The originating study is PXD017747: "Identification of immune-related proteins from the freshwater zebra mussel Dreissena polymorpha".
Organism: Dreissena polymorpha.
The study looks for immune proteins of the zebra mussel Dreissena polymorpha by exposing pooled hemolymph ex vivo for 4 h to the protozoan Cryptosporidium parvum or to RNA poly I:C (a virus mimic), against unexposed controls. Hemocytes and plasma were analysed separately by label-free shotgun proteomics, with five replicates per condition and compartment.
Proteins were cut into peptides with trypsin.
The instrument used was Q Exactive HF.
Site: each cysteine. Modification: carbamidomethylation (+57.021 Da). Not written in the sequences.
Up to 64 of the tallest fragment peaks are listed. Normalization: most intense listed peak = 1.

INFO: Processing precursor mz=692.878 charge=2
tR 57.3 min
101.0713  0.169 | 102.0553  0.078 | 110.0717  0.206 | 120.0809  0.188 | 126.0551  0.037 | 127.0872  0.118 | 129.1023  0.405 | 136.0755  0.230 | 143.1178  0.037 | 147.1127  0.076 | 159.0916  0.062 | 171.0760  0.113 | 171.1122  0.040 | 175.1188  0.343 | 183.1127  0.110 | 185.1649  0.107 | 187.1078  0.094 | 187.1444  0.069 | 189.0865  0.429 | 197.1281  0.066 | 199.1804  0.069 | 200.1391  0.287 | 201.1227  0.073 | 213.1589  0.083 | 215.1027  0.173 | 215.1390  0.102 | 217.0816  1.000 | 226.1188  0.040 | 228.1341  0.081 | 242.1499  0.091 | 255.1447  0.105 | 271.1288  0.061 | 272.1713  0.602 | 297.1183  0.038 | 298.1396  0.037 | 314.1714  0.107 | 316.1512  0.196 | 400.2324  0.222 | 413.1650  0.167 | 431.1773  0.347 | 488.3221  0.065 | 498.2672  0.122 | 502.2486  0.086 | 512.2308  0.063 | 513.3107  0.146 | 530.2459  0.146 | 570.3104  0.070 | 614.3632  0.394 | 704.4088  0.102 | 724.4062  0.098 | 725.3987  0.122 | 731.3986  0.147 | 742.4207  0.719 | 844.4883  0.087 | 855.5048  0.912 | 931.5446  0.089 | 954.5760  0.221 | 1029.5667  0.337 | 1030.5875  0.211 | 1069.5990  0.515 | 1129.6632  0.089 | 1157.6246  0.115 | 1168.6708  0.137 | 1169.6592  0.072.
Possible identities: {"SEVDVIQTIQPR": "99%"}
Mods: none; Chemical formula: C59H101N17O21; Calculated monoisotopic mass: 1383.7358 Da; Observed mass: 1383.741 Da; Residues the ladder does not order: S1-E2
Ions assigned:
175.1188,y1
272.1713,y2
400.2324,y3
513.3107,y4
614.3632,y5
742.4207,y6
855.5048,y7
954.5760,y8
1069.5990,y9
1168.6708,y10
217.0816,b2
316.1512,b3
431.1773,b4
530.2459,b5
255.1447,y2-NH3
724.4062,y6-H2O
725.3987,y6-NH3
298.1396,b3-H2O
413.1650,b4-H2O
512.2308,b5-H2O
189.0865,a2
502.2486,a5
185.1649,internal VI-CO
187.1078,internal VD-CO
187.1444,internal TI-CO
197.1281,internal TI-H2O
213.1589,internal VI
215.1027,internal VD
215.1390,internal TI
226.1188,internal QP
242.1499,internal IQ
314.1714,internal VDV
101.0713,imm Q
102.0553,imm E